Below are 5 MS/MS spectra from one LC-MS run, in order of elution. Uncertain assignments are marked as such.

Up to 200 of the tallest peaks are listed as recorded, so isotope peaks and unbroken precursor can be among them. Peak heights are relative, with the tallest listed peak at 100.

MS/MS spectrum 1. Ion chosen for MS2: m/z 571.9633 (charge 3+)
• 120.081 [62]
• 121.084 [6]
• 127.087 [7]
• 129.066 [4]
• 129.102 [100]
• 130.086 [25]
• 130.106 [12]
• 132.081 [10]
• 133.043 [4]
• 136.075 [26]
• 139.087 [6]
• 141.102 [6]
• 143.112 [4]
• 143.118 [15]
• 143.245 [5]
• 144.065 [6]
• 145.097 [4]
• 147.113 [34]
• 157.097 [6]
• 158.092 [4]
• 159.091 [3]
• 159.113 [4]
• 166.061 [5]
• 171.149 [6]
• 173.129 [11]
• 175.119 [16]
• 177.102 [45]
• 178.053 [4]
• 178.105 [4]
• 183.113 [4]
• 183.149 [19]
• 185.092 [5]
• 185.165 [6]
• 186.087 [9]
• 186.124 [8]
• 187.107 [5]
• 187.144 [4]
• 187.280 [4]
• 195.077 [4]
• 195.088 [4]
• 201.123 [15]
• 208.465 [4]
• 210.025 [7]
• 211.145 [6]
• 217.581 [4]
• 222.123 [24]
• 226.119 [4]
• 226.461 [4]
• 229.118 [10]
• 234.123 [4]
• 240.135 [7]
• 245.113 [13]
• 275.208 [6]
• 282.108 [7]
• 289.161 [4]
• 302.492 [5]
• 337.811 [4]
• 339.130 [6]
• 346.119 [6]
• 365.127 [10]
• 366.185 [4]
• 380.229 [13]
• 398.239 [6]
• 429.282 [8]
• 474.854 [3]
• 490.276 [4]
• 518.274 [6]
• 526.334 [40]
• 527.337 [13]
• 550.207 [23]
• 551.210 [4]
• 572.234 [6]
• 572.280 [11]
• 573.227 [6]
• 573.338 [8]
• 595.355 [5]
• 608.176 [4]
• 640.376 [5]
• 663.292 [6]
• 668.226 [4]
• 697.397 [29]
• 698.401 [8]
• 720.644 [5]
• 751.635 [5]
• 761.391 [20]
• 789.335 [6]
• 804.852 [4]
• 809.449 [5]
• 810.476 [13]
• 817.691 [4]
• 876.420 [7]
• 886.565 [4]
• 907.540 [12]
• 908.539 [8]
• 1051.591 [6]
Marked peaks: imm F (120.08), imm F M+1 (121.08), y1-H2O (129.10), y1-NH3 (130.09), y1-H2O M+1 (130.11), imm C(cam) (133.04), y1 (147.11), a1 (177.10), a1 M+1 (178.11), y2 (275.21), C[Carbamidomethyl]GQ internal (346.12), b2 (365.13), PPGK internal (380.23), y4 (429.28), y5 (526.33), y5 M+1 (527.34), b4 (550.21), b4 M+1 (551.21), y6 (640.38), b5 (663.29), y7 (697.40), y7 M+1 (698.40), b7-H2O (789.34), y8 (810.48), y9 (907.54), y9 M+1 (908.54), y11 (1051.59)
Putative peptide: [Carbamidomethyl]-FC[Carbamidomethyl]GQLGSPLGNPPGKK
Match confidence: 75%

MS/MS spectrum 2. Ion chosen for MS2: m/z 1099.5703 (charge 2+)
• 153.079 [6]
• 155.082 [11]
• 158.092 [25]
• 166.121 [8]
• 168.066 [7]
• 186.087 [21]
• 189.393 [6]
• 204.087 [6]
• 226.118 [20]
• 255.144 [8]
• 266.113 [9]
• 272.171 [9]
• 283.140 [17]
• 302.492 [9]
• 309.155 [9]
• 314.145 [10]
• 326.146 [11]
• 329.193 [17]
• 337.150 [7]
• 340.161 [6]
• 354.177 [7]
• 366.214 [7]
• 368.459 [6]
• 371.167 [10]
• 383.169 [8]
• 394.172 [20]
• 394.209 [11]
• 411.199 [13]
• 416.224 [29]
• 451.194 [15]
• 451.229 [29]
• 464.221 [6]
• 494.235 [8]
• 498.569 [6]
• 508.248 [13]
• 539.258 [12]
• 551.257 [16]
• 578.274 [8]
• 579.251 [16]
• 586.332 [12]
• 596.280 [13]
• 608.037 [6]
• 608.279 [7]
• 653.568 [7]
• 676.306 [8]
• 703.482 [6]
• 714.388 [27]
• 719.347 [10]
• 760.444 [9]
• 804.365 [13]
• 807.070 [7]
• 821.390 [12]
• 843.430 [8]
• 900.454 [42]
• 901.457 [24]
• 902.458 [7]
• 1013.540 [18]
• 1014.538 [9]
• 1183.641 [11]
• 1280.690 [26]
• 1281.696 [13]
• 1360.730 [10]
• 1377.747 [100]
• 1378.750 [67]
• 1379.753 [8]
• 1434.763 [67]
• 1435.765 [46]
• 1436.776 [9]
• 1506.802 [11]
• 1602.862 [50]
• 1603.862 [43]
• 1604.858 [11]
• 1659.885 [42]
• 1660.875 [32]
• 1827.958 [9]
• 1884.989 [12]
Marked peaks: GP internal (155.08), a2 (158.09), b2 (186.09), GPA internal (226.12), y2-NH3 (255.14), y2 (272.17), QGP internal (283.14), GPPG internal (309.16), b3 (314.15), y3 (329.19), AQGP internal (354.18), b4 (371.17), PAGPA internal (394.21), y4 (416.22), b5-NH3 (451.19), PAGPAG internal (451.23), b6 (539.26), b7-NH3 (579.25), y6 (586.33), b7 (596.28), b8-NH3 (676.31), y7 (714.39), b10-NH3 (804.37), b10 (821.39), y8 (843.43), y9 (900.45), y9 M+1 (901.46), y9 M+2 (902.46), y10 (1013.54), y10 M+1 (1014.54), y12 (1183.64), y13 (1280.69), y13 M+1 (1281.70), y14-NH3 (1360.73), y14 (1377.75), y14 M+1 (1378.75), y14 M+2 (1379.75), y15 (1434.76), y15 M+1 (1435.77), y15 M+2 (1436.78), y17 (1602.86), y17 M+1 (1603.86), y17 M+2 (1604.86), y18 (1659.89), y18 M+1 (1660.88), y20 (1827.96), y21 (1884.99)
Putative peptide: [Carbamidomethyl]-GAQGPAGPAGPPGLIGEQGISGPR
Match confidence: 30%

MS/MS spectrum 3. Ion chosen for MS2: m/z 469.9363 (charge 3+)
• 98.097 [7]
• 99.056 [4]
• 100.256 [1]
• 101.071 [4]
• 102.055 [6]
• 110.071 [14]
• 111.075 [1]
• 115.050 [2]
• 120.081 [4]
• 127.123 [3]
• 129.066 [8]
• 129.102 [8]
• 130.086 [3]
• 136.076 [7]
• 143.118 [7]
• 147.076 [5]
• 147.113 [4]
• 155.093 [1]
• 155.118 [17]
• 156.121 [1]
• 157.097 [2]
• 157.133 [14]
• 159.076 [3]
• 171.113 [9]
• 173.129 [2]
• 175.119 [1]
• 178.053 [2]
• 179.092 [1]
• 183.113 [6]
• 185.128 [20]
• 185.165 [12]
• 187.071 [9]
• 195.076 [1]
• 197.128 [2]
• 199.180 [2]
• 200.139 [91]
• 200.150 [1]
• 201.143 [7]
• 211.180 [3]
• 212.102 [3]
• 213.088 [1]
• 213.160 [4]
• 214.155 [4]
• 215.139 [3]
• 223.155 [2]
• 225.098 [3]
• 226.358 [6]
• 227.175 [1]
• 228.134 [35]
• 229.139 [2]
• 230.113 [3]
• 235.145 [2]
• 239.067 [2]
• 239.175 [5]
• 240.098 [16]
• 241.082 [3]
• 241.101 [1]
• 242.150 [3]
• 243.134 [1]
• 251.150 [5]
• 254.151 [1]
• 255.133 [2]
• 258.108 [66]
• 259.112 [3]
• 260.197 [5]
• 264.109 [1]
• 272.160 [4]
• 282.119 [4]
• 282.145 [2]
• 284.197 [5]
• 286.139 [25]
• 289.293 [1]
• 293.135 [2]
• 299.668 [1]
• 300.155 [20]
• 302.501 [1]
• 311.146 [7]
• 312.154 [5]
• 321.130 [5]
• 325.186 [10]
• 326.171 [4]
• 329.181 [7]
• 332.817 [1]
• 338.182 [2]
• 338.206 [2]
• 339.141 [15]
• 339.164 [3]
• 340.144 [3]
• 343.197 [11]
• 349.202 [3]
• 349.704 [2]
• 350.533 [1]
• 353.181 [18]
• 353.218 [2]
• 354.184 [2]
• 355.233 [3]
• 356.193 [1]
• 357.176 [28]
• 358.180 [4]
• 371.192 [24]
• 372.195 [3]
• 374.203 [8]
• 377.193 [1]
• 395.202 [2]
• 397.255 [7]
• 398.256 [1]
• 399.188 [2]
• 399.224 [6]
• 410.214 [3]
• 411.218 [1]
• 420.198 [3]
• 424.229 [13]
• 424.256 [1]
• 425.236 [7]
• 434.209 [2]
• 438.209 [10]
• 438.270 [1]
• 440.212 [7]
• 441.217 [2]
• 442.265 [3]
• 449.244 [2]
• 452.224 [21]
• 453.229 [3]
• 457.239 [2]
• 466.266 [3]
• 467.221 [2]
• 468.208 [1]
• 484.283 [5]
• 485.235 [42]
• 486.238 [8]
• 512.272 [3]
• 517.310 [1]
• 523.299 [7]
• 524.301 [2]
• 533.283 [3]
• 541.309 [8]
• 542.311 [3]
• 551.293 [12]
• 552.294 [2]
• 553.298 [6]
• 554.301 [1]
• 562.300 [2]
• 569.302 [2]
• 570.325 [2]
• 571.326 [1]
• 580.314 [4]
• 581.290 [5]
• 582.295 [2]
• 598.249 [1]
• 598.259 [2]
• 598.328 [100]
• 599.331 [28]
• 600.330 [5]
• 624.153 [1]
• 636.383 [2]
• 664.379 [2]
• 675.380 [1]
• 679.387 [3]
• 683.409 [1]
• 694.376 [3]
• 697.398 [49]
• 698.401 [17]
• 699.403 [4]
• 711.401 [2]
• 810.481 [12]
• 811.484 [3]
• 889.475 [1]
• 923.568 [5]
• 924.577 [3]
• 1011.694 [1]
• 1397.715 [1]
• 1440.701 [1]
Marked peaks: imm Q (101.07), imm E (102.06), imm H (110.07), imm H M+1 (111.08), b1 (115.05), y1-H2O (129.10), y1-NH3 (130.09), y1 (147.11), VG internal (157.10), LV-CO internal (185.17), LL-CO internal (199.18), a2 (200.14), a2 M+1 (201.14), LV internal (213.16), QL-CO internal (214.16), LE-CO internal (215.14), HL-CO internal (223.16), SH internal (225.10), LL internal (227.18), b2 (228.13), b2 M+1 (229.14), EQ-CO internal (230.11), EQ-H2O internal (240.10), EQ-H2O internal M+1 (241.10), QL internal (242.15), LE internal (243.13), HL internal (251.15), EQ internal (258.11), EQ internal M+1 (259.11), y2 (260.20), GSH-H2O internal (264.11), GSH internal (282.12), y6++ (299.67), a3 (329.18), SHL internal (338.18), GGSH internal (339.14), b3-H2O (339.16), GGSH internal M+1 (340.14), y7++ (349.20), y7++ M+1 (349.70), LEQ-H2O internal (353.18), LEQ-H2O internal M+1 (354.18), QLL internal (355.23), b3 (357.18), b3 M+1 (358.18), LEQ internal (371.19), LEQ internal M+1 (372.20), GSHL internal (395.20), y3 (397.26), y3 M+1 (398.26), a4 (457.24), b4-H2O (467.22), b4-NH3 (468.21), y4 (484.28), b4 (485.24), b4 M+1 (486.24), y10-H2O++ (517.31), y5-H2O (523.30), y5-H2O M+1 (524.30), y5 (541.31), y5 M+1 (542.31), b5-NH3 (581.29), b5-NH3 M+1 (582.30), y7-H2O (679.39), a6 (683.41), b6-NH3 (694.38), y7 (697.40), y7 M+1 (698.40), y7 M+2 (699.40), b6 (711.40), y9 (923.57), y9 M+1 (924.58)
Putative peptide: [Carbamidomethyl]-GLEQLLVGGSHLK
Match confidence: 70%

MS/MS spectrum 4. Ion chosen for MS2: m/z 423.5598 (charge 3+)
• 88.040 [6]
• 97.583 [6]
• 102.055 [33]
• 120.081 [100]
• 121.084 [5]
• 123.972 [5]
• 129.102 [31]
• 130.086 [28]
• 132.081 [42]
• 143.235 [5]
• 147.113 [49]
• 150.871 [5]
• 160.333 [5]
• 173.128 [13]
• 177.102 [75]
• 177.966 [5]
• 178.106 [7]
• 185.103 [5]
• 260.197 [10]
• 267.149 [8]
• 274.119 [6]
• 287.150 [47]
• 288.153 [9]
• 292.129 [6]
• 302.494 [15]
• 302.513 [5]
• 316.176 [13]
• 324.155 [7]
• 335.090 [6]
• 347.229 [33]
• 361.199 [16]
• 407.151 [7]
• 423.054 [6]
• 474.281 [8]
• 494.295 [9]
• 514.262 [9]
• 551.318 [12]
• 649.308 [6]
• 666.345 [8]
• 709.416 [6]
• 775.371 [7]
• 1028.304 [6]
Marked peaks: imm D (88.04), imm E (102.06), imm F (120.08), imm F M+1 (121.08), y1-H2O (129.10), y1-NH3 (130.09), y1 (147.11), a1 (177.10), a1 M+1 (178.11), y2 (260.20), GFS-H2O internal (274.12), GFS internal (292.13), y3 (347.23), b2 (361.20), b3 (474.28), y4 (494.30), RIED internal (514.26), y5 (551.32), y6 (666.35), b6 (775.37)
Putative peptide: [Carbamidomethyl]-FRIEDGFSLK
Match confidence: 70%

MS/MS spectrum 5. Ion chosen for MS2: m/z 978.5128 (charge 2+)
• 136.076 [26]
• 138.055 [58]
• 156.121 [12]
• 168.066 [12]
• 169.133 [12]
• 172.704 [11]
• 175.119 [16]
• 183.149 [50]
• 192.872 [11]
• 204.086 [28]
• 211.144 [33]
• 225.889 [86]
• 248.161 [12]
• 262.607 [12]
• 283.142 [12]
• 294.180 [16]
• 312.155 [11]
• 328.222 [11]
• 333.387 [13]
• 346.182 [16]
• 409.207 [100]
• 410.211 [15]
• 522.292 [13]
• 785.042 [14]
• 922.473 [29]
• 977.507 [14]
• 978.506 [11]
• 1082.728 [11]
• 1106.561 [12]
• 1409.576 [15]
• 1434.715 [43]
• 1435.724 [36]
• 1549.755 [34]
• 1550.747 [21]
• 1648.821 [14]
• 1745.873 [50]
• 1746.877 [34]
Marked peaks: imm Y (136.08), y1 (175.12), a2 (183.15), b2 (211.14), PPV internal (294.18), PVN[Deamidated] internal (312.16), y3 (346.18), PPVN[Deamidated] internal (409.21), PPVN[Deamidated] internal M+1 (410.21), b5 (522.29), precursor++ (978.51), y9 (1106.56), y12 (1434.72), y12 M+1 (1435.72), y13 (1549.76), y13 M+1 (1550.75), y14 (1648.82), y15 (1745.87), y15 M+1 (1746.88)
Putative peptide: IPPVN[Deamidated]TNLENLYLQGNR
Match confidence: 90%
Chemical formula: C86H138N24O28 | Share of listed intensity explained: 60% | Backbone bonds with an ion: 7 of 16 | Protein match: Fibromodulin (FMOD, Q06828) | Order not shown by the fragments: I1-P2, T6-L8, E9-Q14, G15-N16

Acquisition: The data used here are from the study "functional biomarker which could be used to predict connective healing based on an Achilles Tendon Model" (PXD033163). Origin (species): Homo sapiens. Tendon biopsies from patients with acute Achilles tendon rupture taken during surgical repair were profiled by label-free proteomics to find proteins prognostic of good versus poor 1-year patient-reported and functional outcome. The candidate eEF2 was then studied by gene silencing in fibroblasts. Pulverized tendon solubilized in urea/NaCl/ProteaseMAX with bead disruption, reduced, alkylated, trypsin digested overnight, C18 cleanup; C18 EASY-spray nanoLC on Ultimate 3000 with Q Exactive HF, data-dependent HCD; label-free quantification. Sample details: material: Achilles tendon biopsy; clinical group: acute Achilles tendon rupture; method: C18 nanoLC, Q Exactive HF, data-dependent HCD. The protein sample was treated with trypsin for digestion. Fragmentation: HCD.